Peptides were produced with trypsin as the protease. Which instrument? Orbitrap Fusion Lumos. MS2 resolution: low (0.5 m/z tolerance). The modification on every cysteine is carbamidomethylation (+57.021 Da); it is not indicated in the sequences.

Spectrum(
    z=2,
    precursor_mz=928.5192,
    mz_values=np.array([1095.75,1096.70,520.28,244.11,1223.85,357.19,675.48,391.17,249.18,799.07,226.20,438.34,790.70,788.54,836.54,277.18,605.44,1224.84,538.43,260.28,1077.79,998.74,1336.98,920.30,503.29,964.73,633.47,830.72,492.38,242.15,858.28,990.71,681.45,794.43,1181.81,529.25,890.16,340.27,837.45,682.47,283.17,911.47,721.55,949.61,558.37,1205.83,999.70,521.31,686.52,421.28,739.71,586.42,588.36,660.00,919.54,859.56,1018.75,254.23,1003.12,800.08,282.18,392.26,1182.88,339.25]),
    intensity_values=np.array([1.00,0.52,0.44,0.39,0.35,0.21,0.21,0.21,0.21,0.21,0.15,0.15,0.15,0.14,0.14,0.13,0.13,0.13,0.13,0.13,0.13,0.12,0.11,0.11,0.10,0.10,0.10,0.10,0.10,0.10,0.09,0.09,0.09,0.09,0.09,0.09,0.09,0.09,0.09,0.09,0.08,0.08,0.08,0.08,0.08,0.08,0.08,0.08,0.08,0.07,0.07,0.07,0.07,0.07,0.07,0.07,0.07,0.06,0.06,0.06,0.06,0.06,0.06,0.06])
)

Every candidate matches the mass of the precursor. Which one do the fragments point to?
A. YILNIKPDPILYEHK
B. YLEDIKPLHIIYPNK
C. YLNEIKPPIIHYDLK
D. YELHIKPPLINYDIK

Option C. How many b and y ions match? 3 for A, 4 for B, 17 for C and 4 for D.

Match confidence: confident, 99%
Ions assigned:
249.18,a2
260.28,y2
277.18,b2
391.17,b3
392.26,b3 M+1
492.38,a4
503.29,b4-NH3
520.28,b4
538.43,y4
605.44,a5
633.47,b5
675.48,y5
788.54,y6
790.70,y13^2
799.07,b13^2
919.54,parent-H2O^2
998.74,y8
999.70,y8 M+1
1077.79,y9-H2O
1095.75,y9
1096.70,y9 M+1
1181.81,b10
1182.88,b10 M+1
1205.83,y10-H2O
1223.85,y10
1224.84,y10 M+1
1336.98,y11